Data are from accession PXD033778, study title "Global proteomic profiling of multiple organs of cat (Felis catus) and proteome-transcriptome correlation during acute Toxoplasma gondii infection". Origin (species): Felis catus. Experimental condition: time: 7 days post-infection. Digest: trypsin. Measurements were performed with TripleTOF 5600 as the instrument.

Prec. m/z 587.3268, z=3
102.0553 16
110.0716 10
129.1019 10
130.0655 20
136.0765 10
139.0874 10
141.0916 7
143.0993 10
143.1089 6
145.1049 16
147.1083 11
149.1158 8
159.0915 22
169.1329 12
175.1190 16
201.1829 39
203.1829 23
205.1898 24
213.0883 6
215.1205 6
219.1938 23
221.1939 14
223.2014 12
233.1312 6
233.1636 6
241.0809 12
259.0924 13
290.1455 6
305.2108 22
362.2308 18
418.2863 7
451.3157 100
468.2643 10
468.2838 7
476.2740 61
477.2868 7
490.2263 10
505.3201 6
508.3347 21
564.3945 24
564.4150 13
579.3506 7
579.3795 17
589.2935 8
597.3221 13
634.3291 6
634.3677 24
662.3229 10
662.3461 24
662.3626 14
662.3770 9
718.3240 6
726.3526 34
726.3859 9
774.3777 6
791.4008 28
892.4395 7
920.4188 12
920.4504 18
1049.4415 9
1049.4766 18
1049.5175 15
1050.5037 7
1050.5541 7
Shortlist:
1. [iTRAQ8plex]-GNWEEEFIK[iTRAQ8plex] | 90%
Modified residues: an iTRAQ 8-plex tag on the N-terminus and an iTRAQ 8-plex tag on K9
Molecular formula: C67[13C]14H122N18[15N]2O23
Precursor error: +10.4 ppm
Bonds covered: 8 of 8
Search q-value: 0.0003
Protein match: Serpin domain-containing protein (SERPINB1, A0ABI7ZJH1)
Annotation:
102.0553  immonium E
159.0915  immonium W
305.2108  cleaved tag
362.2308  b1
451.3157  y1
476.2740  b2
564.3945  y2
634.3291  y7-NH3^2
634.3677  a3
662.3626  b3
774.3777  b4-NH3
791.4008  b4
892.4395  a5
920.4504  b5
1049.4766  b6